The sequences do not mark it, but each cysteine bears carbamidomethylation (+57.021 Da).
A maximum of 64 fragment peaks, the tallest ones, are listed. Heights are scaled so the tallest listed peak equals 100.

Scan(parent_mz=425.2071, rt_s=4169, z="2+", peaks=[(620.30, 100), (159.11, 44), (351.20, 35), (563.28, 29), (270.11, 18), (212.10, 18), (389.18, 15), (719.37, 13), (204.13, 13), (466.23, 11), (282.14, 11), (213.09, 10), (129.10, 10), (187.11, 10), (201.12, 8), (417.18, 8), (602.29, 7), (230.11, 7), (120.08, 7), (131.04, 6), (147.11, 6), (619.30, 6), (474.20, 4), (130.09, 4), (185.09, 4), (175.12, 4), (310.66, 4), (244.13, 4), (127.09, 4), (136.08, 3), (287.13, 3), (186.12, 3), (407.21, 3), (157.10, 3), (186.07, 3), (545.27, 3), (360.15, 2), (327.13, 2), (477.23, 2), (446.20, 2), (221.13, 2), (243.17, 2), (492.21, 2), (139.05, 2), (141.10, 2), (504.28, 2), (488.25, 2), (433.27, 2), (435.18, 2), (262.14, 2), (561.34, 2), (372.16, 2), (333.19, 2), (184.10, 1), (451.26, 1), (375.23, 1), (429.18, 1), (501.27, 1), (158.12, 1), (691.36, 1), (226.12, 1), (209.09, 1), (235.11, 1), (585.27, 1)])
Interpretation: [Carbamyl]-SVGPDFGK
Confidence: secure
PTMs: carbamylation on the N-terminus; Calculated monoisotopic mass: 848.4028 Da; Protein: DNA-dependent protein kinase catalytic subunit (PRKDC, P78527); Position in protein: 2695-2702; Taxon: Homo sapiens; Observed mass: 848.400 Da; Order not shown by the fragments: none
Fragment matches:
120.08	immonium F
129.10	y1-H2O
130.09	y1-NH3
131.04	b1
147.11	y1
157.10	int VG
185.09	int PD-CO
186.12	y2-H2O
187.11	y2-NH3
204.13	y2
212.10	b2-H2O
213.09	int PD
230.11	b2
270.11	int GPD
282.14	y5++
287.13	b3
310.66	y6++
333.19	y3-H2O
351.20	y3
360.15	int PDF
417.18	int GPDF
466.23	y4
545.27	y5-H2O
563.28	y5
602.29	y6-H2O
620.30	y6
719.37	y7

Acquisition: Organism: Homo sapiens. Recorded for this sample: run type: fraction series; strain: HEK293; material: cells; dose: 250 µg peptide; fraction: 01. The protein sample was treated with trypsin for digestion. Tandem mass spectra were obtained by HCD.